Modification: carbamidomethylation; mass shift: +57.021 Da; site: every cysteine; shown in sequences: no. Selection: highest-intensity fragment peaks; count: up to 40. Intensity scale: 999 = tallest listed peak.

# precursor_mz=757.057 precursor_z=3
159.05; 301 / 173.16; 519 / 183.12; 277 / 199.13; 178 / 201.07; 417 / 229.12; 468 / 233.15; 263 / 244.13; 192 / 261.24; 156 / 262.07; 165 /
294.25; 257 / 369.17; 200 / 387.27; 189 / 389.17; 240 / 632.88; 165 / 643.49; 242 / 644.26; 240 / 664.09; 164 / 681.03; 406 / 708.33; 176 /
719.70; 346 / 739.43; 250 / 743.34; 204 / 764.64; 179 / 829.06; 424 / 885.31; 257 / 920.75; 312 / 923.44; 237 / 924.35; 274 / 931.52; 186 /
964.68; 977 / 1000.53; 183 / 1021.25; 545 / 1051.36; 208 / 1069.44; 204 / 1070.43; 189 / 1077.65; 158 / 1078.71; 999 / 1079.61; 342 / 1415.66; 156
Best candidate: IDLSAIKIEFSKEQ[Deamidated]QDEFK
Reliability: 35%
Alternative assignments: IDLSAIKIEFSKEQQ[Deamidated]DEFK - 35%; something unlisted - 30%
The peaks do not settle the modification site.
Identified fragments (top candidate):
- 201.07: a2
- 229.12: b2
- 294.25: y2
- 681.03: y17^3
- 708.33: y11^2
- 719.70: y18^3
- 764.64: y12^2
- 829.06: y13^2
- 885.31: y14^2
- 920.75: y15^2
- 924.35: y7
- 964.68: y16^2
- 1021.25: y17^2
- 1069.44: y18-H2O^2
- 1078.71: y18^2
- 1415.66: y11

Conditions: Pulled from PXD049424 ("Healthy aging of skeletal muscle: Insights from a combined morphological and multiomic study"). Species of origin: Homo sapiens. Experimental condition: material: skeletal muscle biopsy; clinical group: healthy (no neuromuscular disorder); extract: whole tissue protein lysate, tryptic digest. Cleaved with trypsin. The peptide ions were fragmented by HCD; the mass spectrometer was Orbitrap Fusion Lumos. The fragment scans are low resolution (about ±0.5 m/z).